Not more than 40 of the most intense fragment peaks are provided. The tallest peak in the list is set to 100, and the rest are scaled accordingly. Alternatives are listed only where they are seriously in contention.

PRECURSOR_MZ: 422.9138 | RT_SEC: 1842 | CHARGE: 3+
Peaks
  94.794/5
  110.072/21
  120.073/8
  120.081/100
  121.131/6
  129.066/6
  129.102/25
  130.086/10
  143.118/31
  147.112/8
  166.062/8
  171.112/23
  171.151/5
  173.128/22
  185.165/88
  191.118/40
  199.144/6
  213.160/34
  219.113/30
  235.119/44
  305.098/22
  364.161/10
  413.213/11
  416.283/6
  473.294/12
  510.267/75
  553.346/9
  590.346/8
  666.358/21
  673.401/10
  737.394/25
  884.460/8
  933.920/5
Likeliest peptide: LVVAFAGVPHEK
ID confidence: 99%
Other contenders: none close
Calculated mass: 1265.7132 Da
Mass error: +5.0 ppm
Bond coverage: 7 of 11
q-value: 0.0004
Organism: Sordaria macrospora
Observed mass: 1265.720 Da
Ion assignments: 110.072: H immonium | 120.081: F immonium | 129.066: AG internal | 129.102: y1-H2O | 130.086: y1-NH3 | 143.118: VA-CO internal | 147.112: y1 | 171.112: VA internal | 171.151: VV-CO internal | 185.165: a2 | 191.118: AF-CO internal | 199.144: VV internal | 213.160: b2 | 219.113: AF internal | 235.119: PH internal | 364.161: PHE internal | 413.213: y3 | 510.267: y4 | 666.358: y6 | 737.394: y7 | 884.460: y8

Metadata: Origin (species): Sordaria macrospora. Mycelium (liquid SWG, 4 days) or ascospores (solid SWG, 9-12 days) ground in liquid nitrogen, lysed; 12% SDS-PAGE lanes cut into 6 slices, in-gel digestion, C18 STAGE tips; nanoLC C18 on Q Exactive HF, data-dependent top-10 HCD. Sample conditions: genotype: wild type; medium: SWG medium. Digestion: trypsin. These are HCD spectra acquired on Q Exactive HF.